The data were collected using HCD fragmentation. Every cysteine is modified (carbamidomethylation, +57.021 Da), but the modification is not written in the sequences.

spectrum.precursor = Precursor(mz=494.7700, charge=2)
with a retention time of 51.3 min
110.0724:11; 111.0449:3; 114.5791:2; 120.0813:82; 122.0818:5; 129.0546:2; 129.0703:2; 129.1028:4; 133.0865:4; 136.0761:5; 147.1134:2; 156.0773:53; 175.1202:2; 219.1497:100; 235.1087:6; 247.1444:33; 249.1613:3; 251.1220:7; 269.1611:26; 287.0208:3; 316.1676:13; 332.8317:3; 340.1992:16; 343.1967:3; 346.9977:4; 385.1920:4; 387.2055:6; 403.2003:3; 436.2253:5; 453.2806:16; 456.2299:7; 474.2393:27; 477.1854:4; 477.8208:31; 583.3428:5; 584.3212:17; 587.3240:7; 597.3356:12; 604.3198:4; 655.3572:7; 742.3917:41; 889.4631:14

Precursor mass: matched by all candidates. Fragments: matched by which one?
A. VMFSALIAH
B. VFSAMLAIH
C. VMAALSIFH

(B)

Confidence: 0.99
Peak annotations: {"219.15": "a2", "120.08": "immonium F", "156.08": "y1", "742.39": "y7", "247.14": "b2", "269.16": "y2", "584.32": "y5", "340.20": "y3", "453.28": "y4", "889.46": "y8", "316.17": "b3-H2O", "110.07": "immonium H", "655.36": "y6", "387.21": "b4-H2O", "235.11": "FS internal", "436.23": "y8-H2O²⁺", "403.20": "SAML internal"}